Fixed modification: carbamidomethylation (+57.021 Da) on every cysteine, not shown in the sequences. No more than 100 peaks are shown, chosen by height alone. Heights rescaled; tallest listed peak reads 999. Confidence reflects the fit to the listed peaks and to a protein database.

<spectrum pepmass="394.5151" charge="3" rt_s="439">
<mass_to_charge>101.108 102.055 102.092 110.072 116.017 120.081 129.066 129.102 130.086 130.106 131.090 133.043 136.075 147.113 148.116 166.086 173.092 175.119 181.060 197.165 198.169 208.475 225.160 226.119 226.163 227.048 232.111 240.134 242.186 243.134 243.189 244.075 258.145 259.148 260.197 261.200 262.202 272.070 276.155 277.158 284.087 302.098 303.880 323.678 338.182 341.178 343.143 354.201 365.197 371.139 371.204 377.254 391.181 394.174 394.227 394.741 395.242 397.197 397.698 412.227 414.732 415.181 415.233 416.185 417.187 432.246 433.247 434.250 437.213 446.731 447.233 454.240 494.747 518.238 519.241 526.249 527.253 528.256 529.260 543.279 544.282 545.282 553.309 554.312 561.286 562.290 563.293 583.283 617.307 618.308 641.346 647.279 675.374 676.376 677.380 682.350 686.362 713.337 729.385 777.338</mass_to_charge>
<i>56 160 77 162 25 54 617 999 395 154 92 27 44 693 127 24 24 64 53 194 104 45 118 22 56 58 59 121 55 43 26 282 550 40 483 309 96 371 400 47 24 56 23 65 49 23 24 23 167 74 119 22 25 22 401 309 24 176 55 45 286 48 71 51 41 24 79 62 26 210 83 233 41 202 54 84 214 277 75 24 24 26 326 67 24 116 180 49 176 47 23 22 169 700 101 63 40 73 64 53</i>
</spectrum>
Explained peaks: y1 +K at 147.113; y2 +E at 276.155; y3 +D at 391.181; y5 2+ +RV at 323.678; y6 2+ +M[+15.9949] at 397.197; y7 2+ +V at 446.731; y1-H2O at 129.102; y1-NH3 at 130.086; y2-H2O at 258.145; y6-CH4SO at 729.385; y6-CH4SO 2+ at 365.197; y7-CH4SO 2+ at 414.732; y8-NH3 2+ at 518.238; b2-H2O at 272.070; b3-H2O at 371.139; a1 at 102.055; int RVD at 371.204; imm. K at 101.108; imm. C(cam) at 133.043; y1-H2O 13C at 130.106; y1-NH3 13C at 131.090; y1 13C at 148.116; y2-H2O 13C at 259.148; y2 13C at 277.158; y6 2+ 13C at 397.698; y7-CH4SO 2+ 13C at 415.233; y7 2+ 13C at 447.233
Ranking:
1. ECVM[+15.9949]RVDEK | 0.99
Mass error: +1.5 ppm
Matched intensity: 42%
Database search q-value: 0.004
Source protein: Talin-1 (TLN1, Q9Y490)
Location: 335-343
Measured neutral mass: 1180.523 Da

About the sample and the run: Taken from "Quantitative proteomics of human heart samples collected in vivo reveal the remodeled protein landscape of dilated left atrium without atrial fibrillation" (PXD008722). Species of origin: Homo sapiens. Experimental condition: material: right atrium biopsy; clinical group: mitral valve regurgitation; fraction: 8. The peptides result from digestion with trypsin. Instrument: Q Exactive, HCD.